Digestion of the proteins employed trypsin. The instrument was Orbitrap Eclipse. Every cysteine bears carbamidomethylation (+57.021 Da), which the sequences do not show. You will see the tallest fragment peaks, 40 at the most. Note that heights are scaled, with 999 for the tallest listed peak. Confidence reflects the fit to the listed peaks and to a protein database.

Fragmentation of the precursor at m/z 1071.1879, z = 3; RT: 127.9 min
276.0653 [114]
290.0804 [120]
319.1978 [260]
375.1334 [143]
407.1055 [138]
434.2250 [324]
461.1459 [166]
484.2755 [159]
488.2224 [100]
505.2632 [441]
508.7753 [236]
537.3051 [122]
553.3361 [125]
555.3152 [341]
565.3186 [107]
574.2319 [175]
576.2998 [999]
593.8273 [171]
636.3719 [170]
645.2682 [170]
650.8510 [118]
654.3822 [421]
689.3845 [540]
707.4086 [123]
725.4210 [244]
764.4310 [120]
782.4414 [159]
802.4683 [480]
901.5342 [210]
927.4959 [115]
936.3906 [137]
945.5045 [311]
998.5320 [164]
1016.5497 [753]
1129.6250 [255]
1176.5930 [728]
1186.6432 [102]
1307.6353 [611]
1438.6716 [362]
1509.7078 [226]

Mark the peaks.
276.07 int(CD), 290.08 int(CE), 319.20 y3, 375.13 int(CDV), 407.11 int(MCD), 434.23 y4, 484.28 b5, 505.26 y5, 537.31 b6-H2O, 553.34 int(PTIAAV), 555.32 b6, 576.30 y6, 636.37 b7-H2O, 654.38 b7, 689.38 y7, 707.41 b8-H2O, 725.42 b8, 764.43 b9-H2O, 782.44 b9, 802.47 y8, 901.53 y9, 927.50 b10-H2O, 945.50 b10, 998.53 b11-H2O, 1016.55 b11, 1129.63 b12, 1176.59 y11, 1186.64 b13, 1307.64 y12, 1438.67 y13, 1509.71 y14

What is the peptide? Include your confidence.
  TPTIAAVAGYALGGGCELAMMCDVLIAADTAK (99%)